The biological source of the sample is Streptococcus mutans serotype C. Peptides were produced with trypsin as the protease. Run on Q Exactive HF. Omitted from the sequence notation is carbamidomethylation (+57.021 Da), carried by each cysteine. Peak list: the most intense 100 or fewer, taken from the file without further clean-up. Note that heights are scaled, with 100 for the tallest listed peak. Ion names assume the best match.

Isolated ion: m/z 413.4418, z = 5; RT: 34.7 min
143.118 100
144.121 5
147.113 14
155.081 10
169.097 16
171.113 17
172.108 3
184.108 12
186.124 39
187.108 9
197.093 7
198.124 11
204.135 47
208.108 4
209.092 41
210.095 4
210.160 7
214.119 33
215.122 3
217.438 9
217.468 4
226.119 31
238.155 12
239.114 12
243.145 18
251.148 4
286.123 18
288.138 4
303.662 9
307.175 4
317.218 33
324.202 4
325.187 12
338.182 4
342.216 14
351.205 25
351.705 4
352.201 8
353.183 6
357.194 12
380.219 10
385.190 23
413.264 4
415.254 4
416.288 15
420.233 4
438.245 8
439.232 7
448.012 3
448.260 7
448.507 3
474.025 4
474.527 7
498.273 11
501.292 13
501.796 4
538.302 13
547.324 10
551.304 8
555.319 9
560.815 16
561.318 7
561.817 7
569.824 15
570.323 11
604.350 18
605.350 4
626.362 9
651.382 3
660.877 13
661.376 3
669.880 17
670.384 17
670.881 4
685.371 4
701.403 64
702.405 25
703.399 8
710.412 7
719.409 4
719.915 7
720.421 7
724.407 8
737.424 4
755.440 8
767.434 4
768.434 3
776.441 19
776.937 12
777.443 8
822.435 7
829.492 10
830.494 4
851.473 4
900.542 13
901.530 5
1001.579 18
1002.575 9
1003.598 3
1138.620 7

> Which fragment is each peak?
y1 147.113
y2 204.135
y3 317.218
y4 416.288
y5 547.324
y6 604.350
y7 701.403
y7²⁺ 351.205
y8 829.492
y8²⁺ 415.254
y9 900.542
y10 1001.579
y10²⁺ 501.292
y11²⁺ 569.824
y11³⁺ 380.219
y13²⁺ 669.880
y14²⁺ 719.409
y15²⁺ 776.441
b2 171.113
b6 626.362
y2-H2O 186.124
y2-NH3 187.108
y11-H2O²⁺ 560.815
y13-H2O²⁺ 660.877
y14-H2O²⁺ 710.412
y15-H2O²⁺ 767.434
b4-H2O²⁺ 198.124
a2 143.118
int PG 155.081
int VN 214.119
int HT 239.114
int NK 243.145
int LH 251.148
int PGM 286.123
int GMV 288.138
int SLH 338.182
int VNK 342.216
int LHT 352.201
int PGMV 385.190
int HTAK 438.245
int SLHT 439.232
int PGMVI 498.273
a2 M+1 144.121
int VN M+1 215.122
y7²⁺ M+1 351.705
y10²⁺ M+1 501.796
y11-H2O²⁺ M+1 561.318
y11-H2O²⁺ M+2 561.817
y11²⁺ M+1 570.323
y6 M+1 605.350
y13-H2O²⁺ M+1 661.376
y13²⁺ M+1 670.384
y13²⁺ M+2 670.881
y7 M+1 702.405
y14²⁺ M+1 719.915
y14²⁺ M+2 720.421
y15²⁺ M+1 776.937
y15²⁺ M+2 777.443
y8 M+1 830.494
y10 M+1 1002.575

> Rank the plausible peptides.
AVNKVNVSLHTAKPGMVIGK
Match confidence: confident

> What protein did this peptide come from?
Small ribosomal subunit protein uS3 (rpsC, P59186), residues 59 to 78.

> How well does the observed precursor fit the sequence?
The calculated value is m/z 413.4417, and the resulting error is +0.2 ppm.

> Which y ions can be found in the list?
y1, y2, y3, y4, y5, y6, y7, y8, y9, y10, y11, y13, y14 and y15.

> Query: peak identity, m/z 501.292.
The signal at m/z 501.292 corresponds to y10²⁺, namely the last 10 residues (TAKPGMVIGK), charge 2+.